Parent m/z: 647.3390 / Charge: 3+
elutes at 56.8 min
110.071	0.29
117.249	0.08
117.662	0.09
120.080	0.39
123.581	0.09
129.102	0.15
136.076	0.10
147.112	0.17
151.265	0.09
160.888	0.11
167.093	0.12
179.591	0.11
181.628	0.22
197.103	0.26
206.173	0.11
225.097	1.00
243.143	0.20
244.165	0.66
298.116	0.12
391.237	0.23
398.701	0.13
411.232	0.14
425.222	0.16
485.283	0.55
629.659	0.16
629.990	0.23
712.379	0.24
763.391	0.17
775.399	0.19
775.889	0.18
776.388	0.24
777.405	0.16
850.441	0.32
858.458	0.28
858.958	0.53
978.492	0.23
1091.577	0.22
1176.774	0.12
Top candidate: SHGFLLGHLQSSGLDFPK
Confidence in the match: 99%
Mods: none
Intensity explained: 62%
Bonds covered: 9 of 17
Protein: Ketol-acid reductoisomerase, chloroplastic (At3g58610, Q05758)
Species: Arabidopsis thaliana
Neutral mass: 1938.995 Da
Stretches of unproven order: S1-H2, G3-G7, S12-D15
Fragment assignments: 110.071 -> imm. H; 120.080 -> imm. F; 129.102 -> y1-H2O; 147.112 -> y1; 197.103 -> a2; 225.097 -> b2; 244.165 -> y2; 391.237 -> y3; 425.222 -> b8 2+; 712.379 -> b7; 763.391 -> y7; 775.399 -> b15 2+; 850.441 -> y8; 858.458 -> y16 2+; 858.958 -> y16 2+ isotope; 978.492 -> y9; 1091.577 -> y10

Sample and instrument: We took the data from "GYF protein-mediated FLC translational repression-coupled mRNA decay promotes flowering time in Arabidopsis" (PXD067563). Origin (species): Arabidopsis thaliana. Conditions of this sample: material: seedlings; time: 1 week old; genotype: wild type; treatment: GFP-Trap pull-down; extract: GFP-Trap immunoprecipitate, on-bead digest. Protein digestion was performed with trypsin. Mass spectrometer Orbitrap Eclipse, fragmentation HCD.